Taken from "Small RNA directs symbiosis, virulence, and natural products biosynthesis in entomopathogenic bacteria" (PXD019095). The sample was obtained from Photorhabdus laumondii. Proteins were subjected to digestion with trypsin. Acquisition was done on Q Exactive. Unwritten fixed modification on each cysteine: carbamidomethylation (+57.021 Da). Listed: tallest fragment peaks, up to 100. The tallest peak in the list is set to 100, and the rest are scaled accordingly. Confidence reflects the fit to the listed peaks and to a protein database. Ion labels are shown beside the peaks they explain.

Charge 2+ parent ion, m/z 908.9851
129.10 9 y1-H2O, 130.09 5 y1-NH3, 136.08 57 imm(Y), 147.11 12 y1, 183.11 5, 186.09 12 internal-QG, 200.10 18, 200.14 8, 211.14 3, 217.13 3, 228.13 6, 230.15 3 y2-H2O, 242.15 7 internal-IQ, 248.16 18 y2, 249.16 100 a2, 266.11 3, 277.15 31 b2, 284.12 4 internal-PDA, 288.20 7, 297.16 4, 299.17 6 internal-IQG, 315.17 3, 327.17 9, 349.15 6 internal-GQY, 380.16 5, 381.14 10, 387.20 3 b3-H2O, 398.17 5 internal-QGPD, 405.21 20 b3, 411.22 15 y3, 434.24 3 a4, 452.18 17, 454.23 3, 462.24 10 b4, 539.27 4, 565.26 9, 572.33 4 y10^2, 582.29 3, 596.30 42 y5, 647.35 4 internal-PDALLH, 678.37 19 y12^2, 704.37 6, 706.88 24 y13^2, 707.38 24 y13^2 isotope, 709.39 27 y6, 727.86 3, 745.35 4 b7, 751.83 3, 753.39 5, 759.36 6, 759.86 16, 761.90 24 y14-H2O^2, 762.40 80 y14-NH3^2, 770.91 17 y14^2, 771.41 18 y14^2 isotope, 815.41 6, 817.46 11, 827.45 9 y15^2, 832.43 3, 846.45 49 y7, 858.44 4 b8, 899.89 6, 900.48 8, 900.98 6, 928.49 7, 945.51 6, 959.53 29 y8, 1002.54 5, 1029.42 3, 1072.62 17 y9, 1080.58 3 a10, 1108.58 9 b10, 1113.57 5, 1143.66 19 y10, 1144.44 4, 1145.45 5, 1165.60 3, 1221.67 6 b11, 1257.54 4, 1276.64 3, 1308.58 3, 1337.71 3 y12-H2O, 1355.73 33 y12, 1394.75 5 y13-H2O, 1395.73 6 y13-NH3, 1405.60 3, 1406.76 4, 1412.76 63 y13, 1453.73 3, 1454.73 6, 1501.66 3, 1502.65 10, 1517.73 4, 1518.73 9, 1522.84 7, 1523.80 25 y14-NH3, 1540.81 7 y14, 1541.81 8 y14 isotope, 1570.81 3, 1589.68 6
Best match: YIQGPDALLHIGQYTK (0.99)
Modifications: none | Formula: C84H129N21O24 | Calculated mass: 1815.9519 Da | Precursor mass error: +2.0 ppm | Taxon: Photorhabdus laumondii | Observed mass: 1815.956 Da | Residues the ladder does not order: P5-D6, G12-Q13